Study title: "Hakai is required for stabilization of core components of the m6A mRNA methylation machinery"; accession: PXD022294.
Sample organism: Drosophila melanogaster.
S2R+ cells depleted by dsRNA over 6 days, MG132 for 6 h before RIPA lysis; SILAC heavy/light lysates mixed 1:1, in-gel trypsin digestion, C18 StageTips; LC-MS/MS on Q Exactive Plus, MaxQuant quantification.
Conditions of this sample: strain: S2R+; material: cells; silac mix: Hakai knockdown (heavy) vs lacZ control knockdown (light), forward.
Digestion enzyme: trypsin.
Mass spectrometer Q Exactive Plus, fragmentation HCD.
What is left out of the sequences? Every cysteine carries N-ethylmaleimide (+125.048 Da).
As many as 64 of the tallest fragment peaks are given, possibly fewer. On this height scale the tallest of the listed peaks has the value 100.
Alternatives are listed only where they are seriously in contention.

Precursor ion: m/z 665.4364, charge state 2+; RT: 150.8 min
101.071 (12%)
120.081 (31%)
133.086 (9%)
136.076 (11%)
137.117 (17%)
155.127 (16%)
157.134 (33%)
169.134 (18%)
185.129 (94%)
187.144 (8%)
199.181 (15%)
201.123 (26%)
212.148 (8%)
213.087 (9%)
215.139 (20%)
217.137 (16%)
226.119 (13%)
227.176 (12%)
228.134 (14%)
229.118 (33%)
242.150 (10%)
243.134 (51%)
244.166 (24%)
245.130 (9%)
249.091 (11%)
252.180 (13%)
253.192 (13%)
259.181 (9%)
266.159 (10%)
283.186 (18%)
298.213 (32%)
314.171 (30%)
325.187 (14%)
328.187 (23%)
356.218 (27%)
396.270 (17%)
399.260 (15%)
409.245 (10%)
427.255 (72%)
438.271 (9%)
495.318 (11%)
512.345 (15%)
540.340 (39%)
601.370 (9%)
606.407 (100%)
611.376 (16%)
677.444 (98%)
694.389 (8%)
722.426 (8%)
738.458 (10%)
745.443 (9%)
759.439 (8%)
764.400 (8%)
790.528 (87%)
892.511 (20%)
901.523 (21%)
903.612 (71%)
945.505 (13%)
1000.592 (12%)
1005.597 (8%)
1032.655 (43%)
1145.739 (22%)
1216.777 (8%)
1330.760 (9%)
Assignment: IALELLAPLIQK[+8.0142] (very strong)
Mods: a heavy SILAC label on K12
Formula: C57[13C]6H112N12[15N]2O16
Monoisotopic mass: 1328.8523 Da
Backbone bonds with an ion: 10 of 11
Protein match: IP11715p (CG11257, Q4V666)
Species: Drosophila melanogaster
Observed mass: 1328.858 Da
Order not fixed by the main ion series: P8-L9
Fragment assignments: y5 at 606.41, y6 at 677.44, b2 at 185.13, y7 at 790.53, b4 at 427.26, y8 at 903.61, internal LE at 243.13, y9 at 1032.66, b5 at 540.34, a2 at 157.13, b3 at 298.21, internal ALE at 314.17, internal LEL at 356.22, y10 at 1145.74, internal LE-CO at 215.14, y2 at 283.19, y1-H2O at 137.12, y3 at 396.27, y1 at 155.13, a5 at 512.35, a4 at 399.26, internal LL-CO at 199.18, internal LL at 227.18, Imm-Q at 101.07, y2-NH3 at 266.16, b4-H2O at 409.25, internal IQ at 242.15, y11 at 1216.78